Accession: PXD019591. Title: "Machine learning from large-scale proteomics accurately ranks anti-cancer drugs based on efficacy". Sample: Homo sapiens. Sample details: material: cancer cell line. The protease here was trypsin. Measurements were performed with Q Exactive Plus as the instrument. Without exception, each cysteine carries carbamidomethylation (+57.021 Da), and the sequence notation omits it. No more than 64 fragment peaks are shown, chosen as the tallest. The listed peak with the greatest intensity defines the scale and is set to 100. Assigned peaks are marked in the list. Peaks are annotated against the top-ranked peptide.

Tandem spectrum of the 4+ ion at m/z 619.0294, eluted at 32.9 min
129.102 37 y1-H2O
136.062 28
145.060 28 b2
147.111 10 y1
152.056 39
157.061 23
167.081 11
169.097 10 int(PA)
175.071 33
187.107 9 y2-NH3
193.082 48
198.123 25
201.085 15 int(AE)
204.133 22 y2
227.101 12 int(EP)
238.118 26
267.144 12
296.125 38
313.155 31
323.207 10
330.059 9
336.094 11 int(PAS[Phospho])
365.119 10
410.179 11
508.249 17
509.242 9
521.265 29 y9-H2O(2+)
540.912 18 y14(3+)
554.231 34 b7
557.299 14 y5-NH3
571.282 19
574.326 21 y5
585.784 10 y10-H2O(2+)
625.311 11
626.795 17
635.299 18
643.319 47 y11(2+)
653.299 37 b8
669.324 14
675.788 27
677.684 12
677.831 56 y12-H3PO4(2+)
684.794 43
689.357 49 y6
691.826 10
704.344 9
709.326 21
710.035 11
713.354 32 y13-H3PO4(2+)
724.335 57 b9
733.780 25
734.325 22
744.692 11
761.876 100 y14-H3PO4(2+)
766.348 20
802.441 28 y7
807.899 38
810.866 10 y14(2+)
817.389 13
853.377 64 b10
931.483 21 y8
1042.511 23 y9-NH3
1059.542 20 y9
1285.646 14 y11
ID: SGGSGHAVAEPAS[Phospho]PEQELDQNKGK
Assignment confidence: 0.99
Mods: phosphorylation on S13
Matched intensity: 54%
Bond coverage: 13 of 23
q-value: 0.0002
Protein: Proliferation marker protein Ki-67 (MKI67, P46013)
Location: 296-319
Stretches of unproven order: S1-G2, G3-A7, P11-S13, P14-E15, Q20-K22